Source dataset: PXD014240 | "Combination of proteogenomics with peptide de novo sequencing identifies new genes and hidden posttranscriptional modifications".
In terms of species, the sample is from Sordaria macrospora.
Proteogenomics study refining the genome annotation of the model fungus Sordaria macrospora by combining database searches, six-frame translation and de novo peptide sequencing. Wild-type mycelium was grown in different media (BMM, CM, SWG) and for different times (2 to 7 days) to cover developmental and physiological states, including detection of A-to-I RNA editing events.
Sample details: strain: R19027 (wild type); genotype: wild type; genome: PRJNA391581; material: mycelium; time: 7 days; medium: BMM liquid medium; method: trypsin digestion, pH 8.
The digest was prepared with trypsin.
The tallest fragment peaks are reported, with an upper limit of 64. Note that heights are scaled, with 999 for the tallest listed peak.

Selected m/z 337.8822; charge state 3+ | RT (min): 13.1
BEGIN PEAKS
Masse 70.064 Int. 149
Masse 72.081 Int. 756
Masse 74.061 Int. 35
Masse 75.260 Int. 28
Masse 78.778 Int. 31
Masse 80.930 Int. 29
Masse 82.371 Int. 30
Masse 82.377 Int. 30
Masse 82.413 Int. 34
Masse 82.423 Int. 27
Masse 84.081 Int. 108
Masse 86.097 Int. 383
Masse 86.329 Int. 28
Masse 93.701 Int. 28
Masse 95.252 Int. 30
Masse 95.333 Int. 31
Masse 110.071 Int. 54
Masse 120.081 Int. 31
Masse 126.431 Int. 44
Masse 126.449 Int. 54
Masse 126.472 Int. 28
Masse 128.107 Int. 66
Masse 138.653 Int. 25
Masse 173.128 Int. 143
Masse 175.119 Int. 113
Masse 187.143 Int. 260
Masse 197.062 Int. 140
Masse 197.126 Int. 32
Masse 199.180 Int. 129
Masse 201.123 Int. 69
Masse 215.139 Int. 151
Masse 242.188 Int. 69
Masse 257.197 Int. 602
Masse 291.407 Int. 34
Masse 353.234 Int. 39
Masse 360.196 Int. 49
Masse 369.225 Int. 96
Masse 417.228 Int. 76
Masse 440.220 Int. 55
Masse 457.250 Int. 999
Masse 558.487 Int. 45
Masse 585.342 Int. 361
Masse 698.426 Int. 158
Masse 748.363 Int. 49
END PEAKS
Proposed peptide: VTLIKPGQR, secure
Modified residues: none | Formula: C45H82N14O12 | Monoisotopic mass: 1010.6237 Da | Source protein: alcohol dehydrogenase (NADP(+)) (SMACR_06674, A0A8S8ZW85)
Peaks accounted for:
457.250 → y4
72.081 → immonium V
86.097 → immonium L/I
585.342 → y5
187.143 → internal TL-CO
698.426 → y6
215.139 → internal TL
70.064 → immonium P
173.128 → a2
175.119 → y1
84.081 → immonium K-NH3
201.123 → b2
440.220 → y4-NH3
360.196 → y3
74.061 → immonium T
197.126 → internal TL-H2O